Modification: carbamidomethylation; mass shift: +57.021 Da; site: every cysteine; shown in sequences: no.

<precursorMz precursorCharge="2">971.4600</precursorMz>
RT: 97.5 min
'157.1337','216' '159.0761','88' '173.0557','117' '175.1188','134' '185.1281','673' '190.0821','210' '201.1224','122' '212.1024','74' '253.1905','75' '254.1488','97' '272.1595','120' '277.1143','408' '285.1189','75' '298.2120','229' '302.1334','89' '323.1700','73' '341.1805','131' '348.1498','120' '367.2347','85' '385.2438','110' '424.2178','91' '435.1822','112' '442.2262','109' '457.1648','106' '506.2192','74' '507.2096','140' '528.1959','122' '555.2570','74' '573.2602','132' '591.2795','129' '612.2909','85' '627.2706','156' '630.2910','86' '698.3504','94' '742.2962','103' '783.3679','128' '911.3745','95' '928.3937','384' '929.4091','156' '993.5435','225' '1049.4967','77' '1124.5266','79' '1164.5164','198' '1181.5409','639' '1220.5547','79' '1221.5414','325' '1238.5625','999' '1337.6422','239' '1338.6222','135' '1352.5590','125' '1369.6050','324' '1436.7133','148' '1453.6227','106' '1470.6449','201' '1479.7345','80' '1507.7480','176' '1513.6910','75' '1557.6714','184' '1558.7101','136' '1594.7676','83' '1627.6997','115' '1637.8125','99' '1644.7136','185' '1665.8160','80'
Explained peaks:
* 1238.5625 = y14
* 185.1281 = b2
* 1181.5409 = y13
* 277.1143 = y3
* 928.3937 = y10
* 1221.5414 = y14-NH3
* 1369.6050 = y15
* 1337.6422 = b14
* 298.2120 = b3
* 157.1337 = a2
* 190.0821 = y2
* 1470.6449 = y16
* 1164.5164 = y13-NH3
* 1644.7136 = y18
* 1557.6714 = y17
* 1507.7480 = b16
* 1436.7133 = b15
* 341.1805 = int. PGVS
* 1352.5590 = y15-NH3
* 201.1224 = int. LS
* 348.1498 = y4
* 272.1595 = int. ALS
* 173.0557 = y2-NH3
* 1627.6997 = y18-NH3
* 435.1822 = y5
* 385.2438 = b4
* 1453.6227 = y16-NH3
* 742.2962 = y8
* 1637.8125 = a18
* 254.1488 = int. PGV
* 911.3745 = y10-NH3
* 159.0761 = int. AS
* 367.2347 = b4-H2O
* 1594.7676 = b17
* 1665.8160 = b18
* 1220.5547 = y14-H2O
* 506.2192 = y6
* 212.1024 = int. GPG
Proposed sequence: IALSSTMGPGVSVDVASASGN with a sodium ion in place of a proton (+21.982 Da) (unlocalised)
Estimated confidence: 45%
Alternative assignments: IAISSTMGPGVSVDVASASGN + a sodium ion in place of a proton (+21.982 Da) (site open) [45%]

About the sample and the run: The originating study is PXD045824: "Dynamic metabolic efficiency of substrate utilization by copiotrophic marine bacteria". The study covers Alteromonas macleodii and Ruegeria pomeroyi DSS-3. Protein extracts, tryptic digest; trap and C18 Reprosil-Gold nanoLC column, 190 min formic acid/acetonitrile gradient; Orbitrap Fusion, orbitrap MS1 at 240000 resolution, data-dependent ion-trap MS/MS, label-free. Conditions of this sample: strain: DSS-3; material: cells; medium: acetate. The protein sample was treated with trypsin for digestion. Run on Orbitrap Fusion.